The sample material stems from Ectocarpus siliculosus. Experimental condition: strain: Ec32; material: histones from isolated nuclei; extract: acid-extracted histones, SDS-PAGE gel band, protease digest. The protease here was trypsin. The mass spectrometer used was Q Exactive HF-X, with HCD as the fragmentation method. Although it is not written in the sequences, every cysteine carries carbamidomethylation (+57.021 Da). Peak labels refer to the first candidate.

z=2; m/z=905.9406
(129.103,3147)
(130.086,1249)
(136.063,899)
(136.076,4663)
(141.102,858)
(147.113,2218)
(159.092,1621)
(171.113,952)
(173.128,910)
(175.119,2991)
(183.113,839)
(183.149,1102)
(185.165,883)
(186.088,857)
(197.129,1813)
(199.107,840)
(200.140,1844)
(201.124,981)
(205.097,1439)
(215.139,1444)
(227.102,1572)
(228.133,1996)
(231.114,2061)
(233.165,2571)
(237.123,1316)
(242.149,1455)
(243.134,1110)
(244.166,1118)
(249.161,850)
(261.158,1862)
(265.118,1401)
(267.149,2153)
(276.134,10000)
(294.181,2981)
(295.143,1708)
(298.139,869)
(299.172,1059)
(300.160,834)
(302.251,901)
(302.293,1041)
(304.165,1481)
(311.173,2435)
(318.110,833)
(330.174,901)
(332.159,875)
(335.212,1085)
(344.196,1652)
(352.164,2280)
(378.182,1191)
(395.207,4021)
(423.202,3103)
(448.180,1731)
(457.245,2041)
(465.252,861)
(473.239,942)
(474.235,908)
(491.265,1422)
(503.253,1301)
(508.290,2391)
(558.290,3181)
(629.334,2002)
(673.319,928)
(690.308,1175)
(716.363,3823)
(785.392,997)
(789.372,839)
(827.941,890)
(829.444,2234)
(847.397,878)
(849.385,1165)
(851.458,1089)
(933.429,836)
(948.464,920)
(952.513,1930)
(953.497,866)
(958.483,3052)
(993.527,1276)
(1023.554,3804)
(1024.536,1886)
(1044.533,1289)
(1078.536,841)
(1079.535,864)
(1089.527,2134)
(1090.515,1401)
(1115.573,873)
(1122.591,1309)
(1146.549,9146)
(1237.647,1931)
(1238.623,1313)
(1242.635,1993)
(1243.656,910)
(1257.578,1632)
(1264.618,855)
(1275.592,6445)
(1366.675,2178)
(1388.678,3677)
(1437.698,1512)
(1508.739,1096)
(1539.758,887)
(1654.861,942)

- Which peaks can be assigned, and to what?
  y1-H2O+ (129.103) | y1-NH3+ (130.086) | immonium Y (136.076) | y1+ (147.113) | b3+ (276.134) | y2+ (294.181) | int. EGM (318.110) | int. GFF (352.164) | a4+ (395.207) | b4+ (423.202) | y3+ (457.245) | int. GFFL (465.252) | y4+ (558.290) | y5+ (629.334) | y6+ (716.363) | y7+ (829.444) | y8+ (958.483) | y9+ (1089.527) | y10+ (1146.549) | y11-H2O+ (1257.578) | y11+ (1275.592) | y12+ (1388.678)

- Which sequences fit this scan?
  1. AGFFLEGMELSATYFK (0.99)

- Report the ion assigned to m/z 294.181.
  The ion observed at m/z 294.181 is y2+. It represents the last 2 residues (FK), charge 1+.

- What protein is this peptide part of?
  Elongation factor P (Esi_0032_0125, D7FX61), residues 172 to 187.

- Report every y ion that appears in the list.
  y1, y2, y3, y4, y5, y6, y7, y8, y9, y10, y11 and y12.

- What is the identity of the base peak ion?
  m/z 276.134 = b3+; the first 3 residues (AGF), charge 1+.